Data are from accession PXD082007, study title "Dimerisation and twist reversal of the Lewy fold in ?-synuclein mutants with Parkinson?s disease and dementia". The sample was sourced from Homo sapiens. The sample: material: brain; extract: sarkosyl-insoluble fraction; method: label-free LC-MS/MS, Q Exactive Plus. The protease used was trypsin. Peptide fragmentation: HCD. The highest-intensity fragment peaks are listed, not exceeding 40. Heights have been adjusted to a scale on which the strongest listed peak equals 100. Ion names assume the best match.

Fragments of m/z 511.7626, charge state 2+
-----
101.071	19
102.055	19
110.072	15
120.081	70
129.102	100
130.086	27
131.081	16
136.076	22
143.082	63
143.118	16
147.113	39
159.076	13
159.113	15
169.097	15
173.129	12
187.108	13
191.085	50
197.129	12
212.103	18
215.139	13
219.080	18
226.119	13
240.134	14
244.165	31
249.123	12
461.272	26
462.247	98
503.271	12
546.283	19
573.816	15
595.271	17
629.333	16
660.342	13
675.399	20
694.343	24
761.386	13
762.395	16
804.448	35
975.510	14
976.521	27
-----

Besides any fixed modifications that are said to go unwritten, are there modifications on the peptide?
No.

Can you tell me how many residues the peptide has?
Its length is 9 residues.

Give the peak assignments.
- 129.102: y1-H2O
- 191.085: a2
- 147.113: y1
- 804.448: y7
- 130.086: y1-NH3
- 461.272: y4
- 675.399: y6
- 102.055: immonium E
- 219.080: b2

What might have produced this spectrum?
* SMETITNVK, near certain

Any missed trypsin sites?
Missed sites: 0.